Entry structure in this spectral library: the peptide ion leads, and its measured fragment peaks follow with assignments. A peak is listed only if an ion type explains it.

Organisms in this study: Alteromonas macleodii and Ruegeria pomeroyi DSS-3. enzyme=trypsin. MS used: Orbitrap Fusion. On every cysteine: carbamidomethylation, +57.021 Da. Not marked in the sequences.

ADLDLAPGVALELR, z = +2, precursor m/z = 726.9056
155.081[4] "internal PG"
159.076[4] "a2"
169.060[7] "b2-H2O"
169.097[3] "internal AP"
175.119[11] "y1"
185.128[5] "internal LA"
187.071[9] "b2"
201.123[12] "internal DL-CO"
226.118[4] "internal APG"
229.118[19] "internal DL"
254.149[5] "internal PGV"
288.203[10] "y2"
300.155[18] "b3"
325.187[5] "internal APGV"
342.202[4] "internal LDL"
344.145[10] "internal DLD"
415.182[19] "b4"
427.758[4] "y8²⁺"
500.271[4] "a5"
528.265[7] "b5"
599.304[4] "b6"
601.366[7] "y5"
757.463[4] "y7"
837.482[3] "y8-NH3"
854.508[100] "y8"
925.547[29] "y9"
1038.633[9] "y10"
1153.654[6] "y11"
ID confidence: 99%

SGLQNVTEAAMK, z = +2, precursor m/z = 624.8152
171.113[6] "internal GL"
186.123[5] "internal NV-CO"
214.118[7] "internal NV"
230.149[5] "a3"
231.097[9] "internal TE"
240.134[7] "b3-H2O"
242.149[23] "internal LQ"
243.109[13] "internal QN"
258.144[37] "b3"
260.142[5] "y2-H2O"
272.123[4] "internal EAA"
278.153[36] "y2"
299.171[5] "internal GLQ"
302.134[21] "internal TEA"
342.177[6] "internal QNV"
349.190[30] "y3"
373.171[19] "internal TEAA"
386.203[11] "b4"
420.227[43] "y4"
483.219[16] "b5-NH3"
487.243[24] "y9-H2O²⁺"
500.245[5] "b5"
531.260[6] "y5-H2O"
549.270[24] "y5"
582.288[6] "b6-NH3"
599.314[5] "b6"
650.317[100] "y6"
749.385[37] "y7"
846.402[8] "y8-NH3"
863.427[75] "y8"
973.475[5] "y9-H2O"
974.461[30] "y9-NH3"
991.485[27] "y9"
ID confidence: 99%

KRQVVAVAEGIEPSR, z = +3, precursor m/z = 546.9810
175.119[47] "y1"
258.108[12] "internal AEG"
341.719[20] "b6²⁺"
342.177[26] "y3-NH3"
359.203[88] "y3"
470.232[11] "y4-H2O"
488.246[43] "y4"
601.333[18] "y5"
611.399[19] "b5"
654.442[18] "a6"
658.351[100] "y6"
682.434[58] "b6"
769.388[15] "y7-H2O"
781.504[25] "b7"
787.402[78] "y7"
858.432[61] "y8"
ID confidence: 99%